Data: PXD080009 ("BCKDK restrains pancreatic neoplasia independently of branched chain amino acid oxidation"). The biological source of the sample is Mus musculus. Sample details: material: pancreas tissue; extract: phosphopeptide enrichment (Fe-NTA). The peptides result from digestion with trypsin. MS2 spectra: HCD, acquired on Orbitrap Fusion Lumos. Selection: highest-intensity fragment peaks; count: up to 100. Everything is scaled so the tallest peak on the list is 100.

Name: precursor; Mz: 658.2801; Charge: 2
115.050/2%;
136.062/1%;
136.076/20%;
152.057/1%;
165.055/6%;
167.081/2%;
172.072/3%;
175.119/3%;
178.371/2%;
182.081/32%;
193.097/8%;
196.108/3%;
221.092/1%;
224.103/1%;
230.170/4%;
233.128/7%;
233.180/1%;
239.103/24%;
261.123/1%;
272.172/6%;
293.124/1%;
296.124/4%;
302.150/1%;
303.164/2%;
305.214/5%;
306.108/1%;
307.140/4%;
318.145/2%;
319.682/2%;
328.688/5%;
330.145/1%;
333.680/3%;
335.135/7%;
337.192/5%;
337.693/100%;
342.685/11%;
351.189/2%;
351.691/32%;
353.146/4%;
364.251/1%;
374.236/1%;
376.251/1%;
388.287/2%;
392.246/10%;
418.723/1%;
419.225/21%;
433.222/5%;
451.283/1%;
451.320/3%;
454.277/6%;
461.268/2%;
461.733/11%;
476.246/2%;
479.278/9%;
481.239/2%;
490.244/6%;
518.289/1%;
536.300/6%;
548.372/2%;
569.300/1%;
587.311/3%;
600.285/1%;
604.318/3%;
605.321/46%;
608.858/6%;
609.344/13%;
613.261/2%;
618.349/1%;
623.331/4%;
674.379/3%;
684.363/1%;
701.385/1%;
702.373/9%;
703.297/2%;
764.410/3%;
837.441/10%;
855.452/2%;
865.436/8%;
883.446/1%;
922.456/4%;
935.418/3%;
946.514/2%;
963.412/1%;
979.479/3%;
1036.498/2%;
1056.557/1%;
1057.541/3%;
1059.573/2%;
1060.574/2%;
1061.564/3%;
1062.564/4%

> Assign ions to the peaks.
immonium Y: 136.076
internal GGG: 172.072
y1: 182.081
y2-H2O: 221.092
y2: 239.103
y3: 296.124
whole tag: 305.214
internal PYG: 318.145
y4-H2O: 335.135
y4: 353.146
a1: 364.251
b1: 392.246
a2: 451.283
b2-H2O: 461.268
b2: 479.278
b3-H2O: 518.289
b3: 536.300
b4-H3PO4: 605.321
y6: 613.261
b5-H3PO4: 702.373
b4: 703.297
b6-H3PO4: 865.436
b7-H3PO4: 922.456
a6: 935.418
b6: 963.412
b8-H3PO4: 979.479
b9-H3PO4: 1036.498

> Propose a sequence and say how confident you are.
[TMTpro]-SSGS[Phospho]PYGGGY
Assignment confidence: very high, 99%
Alternative assignments: none in contention

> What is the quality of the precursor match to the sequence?
Calculated m/z 658.2800 implies an error of +0.2 ppm.

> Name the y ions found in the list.
y1, y2, y3, y4 and y6.

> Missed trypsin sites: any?
Zero missed sites.